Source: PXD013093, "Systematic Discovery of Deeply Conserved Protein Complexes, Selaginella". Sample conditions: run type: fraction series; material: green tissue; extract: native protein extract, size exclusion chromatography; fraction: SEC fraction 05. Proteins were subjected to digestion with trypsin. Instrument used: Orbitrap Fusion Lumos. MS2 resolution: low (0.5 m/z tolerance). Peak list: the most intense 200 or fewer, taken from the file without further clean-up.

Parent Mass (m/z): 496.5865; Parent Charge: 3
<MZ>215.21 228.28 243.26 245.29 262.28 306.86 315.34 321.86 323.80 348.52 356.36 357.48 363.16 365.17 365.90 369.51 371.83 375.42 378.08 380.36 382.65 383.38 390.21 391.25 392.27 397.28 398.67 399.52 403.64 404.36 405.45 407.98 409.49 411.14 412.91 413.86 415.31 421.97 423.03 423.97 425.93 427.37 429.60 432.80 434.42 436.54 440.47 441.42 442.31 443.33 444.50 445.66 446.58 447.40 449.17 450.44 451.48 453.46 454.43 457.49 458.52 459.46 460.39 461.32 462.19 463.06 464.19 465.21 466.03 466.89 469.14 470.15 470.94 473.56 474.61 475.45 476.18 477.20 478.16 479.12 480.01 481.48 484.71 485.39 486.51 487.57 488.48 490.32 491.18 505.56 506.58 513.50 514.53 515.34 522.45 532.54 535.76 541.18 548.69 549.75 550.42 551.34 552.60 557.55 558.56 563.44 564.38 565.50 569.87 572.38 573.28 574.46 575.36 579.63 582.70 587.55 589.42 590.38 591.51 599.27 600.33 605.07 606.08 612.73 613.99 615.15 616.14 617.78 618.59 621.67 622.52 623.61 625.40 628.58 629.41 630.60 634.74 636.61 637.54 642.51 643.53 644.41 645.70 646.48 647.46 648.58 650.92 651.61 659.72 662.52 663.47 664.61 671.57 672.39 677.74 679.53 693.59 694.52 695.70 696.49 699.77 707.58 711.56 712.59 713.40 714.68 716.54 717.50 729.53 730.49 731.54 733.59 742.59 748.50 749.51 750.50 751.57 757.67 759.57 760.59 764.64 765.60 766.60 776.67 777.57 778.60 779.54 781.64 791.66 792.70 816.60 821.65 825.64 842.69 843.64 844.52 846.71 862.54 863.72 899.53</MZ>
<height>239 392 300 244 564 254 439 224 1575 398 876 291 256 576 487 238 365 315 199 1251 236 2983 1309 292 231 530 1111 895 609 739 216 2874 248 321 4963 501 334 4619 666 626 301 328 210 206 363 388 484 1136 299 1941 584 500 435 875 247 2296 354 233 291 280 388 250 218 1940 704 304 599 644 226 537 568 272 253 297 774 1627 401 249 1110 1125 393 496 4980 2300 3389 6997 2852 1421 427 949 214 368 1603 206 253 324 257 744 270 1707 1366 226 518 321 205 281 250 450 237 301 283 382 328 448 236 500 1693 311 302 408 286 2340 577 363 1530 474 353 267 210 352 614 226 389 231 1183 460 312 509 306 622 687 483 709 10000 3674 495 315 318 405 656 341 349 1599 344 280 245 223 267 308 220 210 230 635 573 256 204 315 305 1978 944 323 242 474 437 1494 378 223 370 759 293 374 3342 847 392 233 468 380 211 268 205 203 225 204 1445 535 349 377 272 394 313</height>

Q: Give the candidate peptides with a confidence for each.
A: QRLDESLGQAQDK (99%)

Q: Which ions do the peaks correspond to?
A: 646.48 (y6); 412.91 (b7-H2O²⁺); 421.97 (b7²⁺); 647.46 (y6 13C); 605.07 (b11-H2O²⁺); 485.39 (a4); 450.44 (b8²⁺); 729.53 (b6); 443.33 (y4-H2O); 461.32 (y4); 549.75 (b10²⁺); 589.42 (y5); 514.53 (b9²⁺); 671.57 (b12²⁺ or y12-H2O²⁺); 323.80 (y6²⁺); 613.99 (b11²⁺); 842.69 (b7); 390.21 (y3); 380.36 (y7²⁺ or b3-H2O); 441.42 (b8-H2O²⁺); 505.56 (b9-H2O²⁺); 730.49 (b6 13C); 356.36 (b6-H2O²⁺); 462.19 (y4 13C); 444.50 (y4-H2O 13C); 843.64 (b7 13C); 590.38 (y5 13C); 391.25 (y3 13C)

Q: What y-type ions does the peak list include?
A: y3, y4, y5 and y6.

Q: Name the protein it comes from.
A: Uncharacterized protein (SELMODRAFT_445928, D8SMD2), residues 173 to 185.

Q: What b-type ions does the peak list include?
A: b6, b7, b8, b9, b10 and b11.

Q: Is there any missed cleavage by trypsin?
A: 1 found, after R2.